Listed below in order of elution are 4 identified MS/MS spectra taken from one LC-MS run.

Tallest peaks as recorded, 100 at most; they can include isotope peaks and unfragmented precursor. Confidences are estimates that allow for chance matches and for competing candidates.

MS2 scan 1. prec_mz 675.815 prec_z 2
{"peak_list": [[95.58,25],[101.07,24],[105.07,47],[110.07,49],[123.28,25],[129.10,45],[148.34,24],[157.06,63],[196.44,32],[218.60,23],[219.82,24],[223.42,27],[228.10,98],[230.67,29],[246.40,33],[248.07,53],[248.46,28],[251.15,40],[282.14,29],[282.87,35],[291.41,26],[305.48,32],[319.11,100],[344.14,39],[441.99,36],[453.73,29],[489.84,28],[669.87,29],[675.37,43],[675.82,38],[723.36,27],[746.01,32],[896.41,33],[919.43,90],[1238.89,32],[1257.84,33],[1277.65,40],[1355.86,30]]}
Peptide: SC(cam)ALAEDTQEVK
Assignment confidence: probable, 90%
Monoisotopic mass: 1349.6133 Da; Intensity explained: 21%; Bonds covered: 3 of 11; Protein: Cell division cycle and apoptosis regulator protein 1 (CCAR1, A0A671YM82); Position in protein: 516-527; Observed mass: 1349.615 Da
Fragment annotation: 101.07: immonium Q, 129.10: y1-18, 248.07: b2, 319.11: b3, 919.43: y8

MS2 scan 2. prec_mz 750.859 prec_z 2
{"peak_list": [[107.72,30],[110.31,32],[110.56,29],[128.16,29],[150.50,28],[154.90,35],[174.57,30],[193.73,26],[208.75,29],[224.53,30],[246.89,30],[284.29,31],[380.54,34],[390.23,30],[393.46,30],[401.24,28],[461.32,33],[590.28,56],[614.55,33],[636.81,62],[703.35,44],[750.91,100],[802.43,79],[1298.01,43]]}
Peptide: NNPNC(cam)VVIGDAAEK
Assignment confidence: probable, 90%
Monoisotopic mass: 1499.7038 Da; Intensity explained: 26%; Bonds covered: 4 of 13; Protein: Phospholysine phosphohistidine inorganic pyrophosphate phosphatase (LHPP, A0A671YB11); Position in protein: 118-131; Observed mass: 1499.703 Da
Fragment annotation: 590.28: y6, 636.81: y12^2+, 703.35: y7, 802.43: y8

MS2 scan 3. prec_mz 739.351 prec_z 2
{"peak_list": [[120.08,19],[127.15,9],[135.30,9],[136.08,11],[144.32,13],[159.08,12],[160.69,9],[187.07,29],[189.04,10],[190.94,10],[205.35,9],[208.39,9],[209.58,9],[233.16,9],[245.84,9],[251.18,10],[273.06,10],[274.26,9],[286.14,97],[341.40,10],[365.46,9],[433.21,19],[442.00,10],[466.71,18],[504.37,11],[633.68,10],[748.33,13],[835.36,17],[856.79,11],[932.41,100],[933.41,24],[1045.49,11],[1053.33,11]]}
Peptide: DAVFIPSGWDNEK
Assignment confidence: confident, 99%
Monoisotopic mass: 1476.6885 Da; Intensity explained: 62%; Bonds covered: 6 of 12; Observed mass: 1476.687 Da
Fragment annotation: 120.08: immonium F, 159.08: a2, 187.07: b2, 286.14: b3, 433.21: b4, 466.71: y8^2+, 748.33: y6, 835.36: y7, 932.41: y8, 933.41: y8 M+1, 1045.49: y9

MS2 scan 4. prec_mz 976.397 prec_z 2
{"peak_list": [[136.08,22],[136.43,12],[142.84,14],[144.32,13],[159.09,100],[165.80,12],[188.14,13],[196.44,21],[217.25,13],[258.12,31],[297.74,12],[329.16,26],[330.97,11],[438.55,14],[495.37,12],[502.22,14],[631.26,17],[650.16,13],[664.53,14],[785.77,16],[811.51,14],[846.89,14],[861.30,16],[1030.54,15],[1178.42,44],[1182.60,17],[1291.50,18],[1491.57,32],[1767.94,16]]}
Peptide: KEEDEDDMADLEAWAAN
Assignment confidence: probable, 90%
Monoisotopic mass: 1950.7789 Da; Intensity explained: 51%; Bonds covered: 6 of 16; Protein: Charged multivesicular body protein 4c-like (chmp4ba, A0A671UQ97); Position in protein: 204-220; Observed mass: 1950.779 Da
Fragment annotation: 159.09: immonium W, 258.12: AW internal, 329.16: AWA internal, 502.22: b4, 631.26: b5, 861.30: b7, 1178.42: b10, 1291.50: b11, 1491.57: b13

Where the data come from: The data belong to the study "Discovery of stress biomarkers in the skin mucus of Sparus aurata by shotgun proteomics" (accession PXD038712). The sample derives from Sparus aurata. Experimental condition: material: skin mucus; treatment: hypoxia. The digesting enzyme was trypsin. These spectra were measured on Q Exactive.